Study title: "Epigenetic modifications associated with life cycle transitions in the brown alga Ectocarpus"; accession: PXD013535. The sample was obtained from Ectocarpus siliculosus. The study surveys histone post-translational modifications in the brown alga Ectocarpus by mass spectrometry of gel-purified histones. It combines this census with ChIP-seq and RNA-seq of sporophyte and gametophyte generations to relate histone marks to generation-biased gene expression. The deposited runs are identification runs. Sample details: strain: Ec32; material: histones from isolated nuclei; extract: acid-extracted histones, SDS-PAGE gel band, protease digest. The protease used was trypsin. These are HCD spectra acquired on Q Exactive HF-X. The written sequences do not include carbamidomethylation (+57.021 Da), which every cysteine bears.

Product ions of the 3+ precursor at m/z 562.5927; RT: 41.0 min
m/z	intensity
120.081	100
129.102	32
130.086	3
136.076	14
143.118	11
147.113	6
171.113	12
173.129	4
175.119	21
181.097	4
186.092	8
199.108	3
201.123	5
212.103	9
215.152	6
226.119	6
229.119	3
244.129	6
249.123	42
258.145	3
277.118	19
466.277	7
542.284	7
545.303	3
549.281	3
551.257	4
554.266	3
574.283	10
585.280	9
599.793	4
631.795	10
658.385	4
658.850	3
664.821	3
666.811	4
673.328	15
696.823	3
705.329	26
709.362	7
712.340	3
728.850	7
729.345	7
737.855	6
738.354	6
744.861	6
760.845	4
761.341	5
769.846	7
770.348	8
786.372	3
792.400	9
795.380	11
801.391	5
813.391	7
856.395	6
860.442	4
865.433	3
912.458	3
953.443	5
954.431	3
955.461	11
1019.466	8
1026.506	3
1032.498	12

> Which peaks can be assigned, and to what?
| m/z | ion |
|---|---|
| 175.119 | y1 |
| 466.277 | y3 |
| 709.362 | y5 |
| 856.395 | y6 |
| 1019.466 | y7 |
| 574.283 | y8++ |
| 631.795 | y9++ |
| 705.329 | y10++ |
| 769.846 | y11++ |
| 277.118 | b2 |
| 792.400 | y6-CH4SO |
| 955.461 | y7-CH4SO |
| 542.284 | y8-CH4SO++ |
| 599.793 | y9-CH4SO++ |
| 673.328 | y10-CH4SO++ |
| 696.823 | y10-NH3++ |
| 737.855 | y11-CH4SO++ |
| 760.845 | y11-H2O++ |
| 761.341 | y11-NH3++ |
| 249.123 | a2 |
| 244.129 | int DK |
| 120.081 | F immonium |
| 136.076 | Y immonium |
| 738.354 | y11-CH4SO++ iso1 |
| 770.348 | y11++ iso1 |

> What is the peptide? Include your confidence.
1. FEFDKYM(ox)NEYKR (very strong, 99%)

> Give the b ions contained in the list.
b2.